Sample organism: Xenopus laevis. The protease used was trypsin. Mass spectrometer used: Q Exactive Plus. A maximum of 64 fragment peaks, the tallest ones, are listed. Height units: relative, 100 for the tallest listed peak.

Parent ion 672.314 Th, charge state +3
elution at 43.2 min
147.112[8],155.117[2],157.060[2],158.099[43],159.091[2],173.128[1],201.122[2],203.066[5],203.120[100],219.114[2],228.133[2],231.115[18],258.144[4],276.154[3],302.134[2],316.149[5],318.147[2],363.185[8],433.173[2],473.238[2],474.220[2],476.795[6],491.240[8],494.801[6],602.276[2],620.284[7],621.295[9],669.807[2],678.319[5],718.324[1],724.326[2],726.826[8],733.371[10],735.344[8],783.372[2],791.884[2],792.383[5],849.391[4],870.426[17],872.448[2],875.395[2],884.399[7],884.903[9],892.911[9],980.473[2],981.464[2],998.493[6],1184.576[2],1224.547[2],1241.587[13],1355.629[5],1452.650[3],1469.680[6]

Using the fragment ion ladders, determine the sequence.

Since the precursor at m/z 672.314 has charge 3+, its neutral mass is 2013.920 Da.

y ions, from the C-terminus, starting at water plus a proton (19.018):
y1 147.112: +128.094 = K
y2 276.154: +129.042 = E
y3 363.185: +87.031 = S
y4 491.240: +128.055 = Q
y5 620.284: +129.044 = E
y6 733.371: +113.087 = L/I
y7 870.426: +137.055 = H
y8 998.493: +128.067 = Q
y9 1184.576: +186.083 = W
y10 1241.587: +57.011 = G
y11 1355.629: +114.042 = N
y12 1469.680: +114.051 = N
Gap from the last y ion to MH+: 545.25 = a gap, left open

b ions: N-terminus first, starting mass one proton (1.007):
b2 231.115: +230.108 = perhaps E + T, or M + V (order unknown)
b3 318.147: +87.032 = S
b4 433.173: +115.026 = D

Joining the ladders at b 433.173 and y 1469.680: 113.08 = L/I

These singly charged ions give only part of the sequence: (230.108 Da)SDLNNGWQHLEQSEK. L stands for leucine or isoleucine, which have the same mass.

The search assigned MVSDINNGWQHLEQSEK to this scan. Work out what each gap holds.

The gap of 230.108 is MV, calculated 230.109.
Peptide mass: 2013.921 Da (calculated).

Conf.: secure, 99%
Peak identities: 147.112 is y1 | 159.091 is W immonium | 203.066 is SD internal | 203.120 is a2 | 228.133 is IN internal | 231.115 is b2 | 258.144 is y2-H2O | 276.154 is y2 | 302.134 is y5-NH3++ | 316.149 is SDI internal | 318.147 is b3 | 363.185 is y3 | 433.173 is b4 | 473.238 is y4-H2O | 474.220 is y4-NH3 | 491.240 is y4 | 602.276 is y5-H2O | 620.284 is y5 | 621.295 is y10++ | 669.807 is y11-NH3++ | 678.319 is y11++ | 726.826 is y12-NH3++ | 733.371 is y6 | 735.344 is y12++ | 783.372 is y13-NH3++ | 791.884 is y13++ | 849.391 is y14++ | 870.426 is y7 | 884.399 is y15-NH3++ | 884.903 is y15-NH3++ iso1 | 892.911 is y15++ | 980.473 is y8-H2O | 981.464 is y8-NH3 | 998.493 is y8 | 1184.576 is y9 | 1224.547 is y10-NH3 | 1241.587 is y10 | 1355.629 is y11 | 1452.650 is y12-NH3 | 1469.680 is y12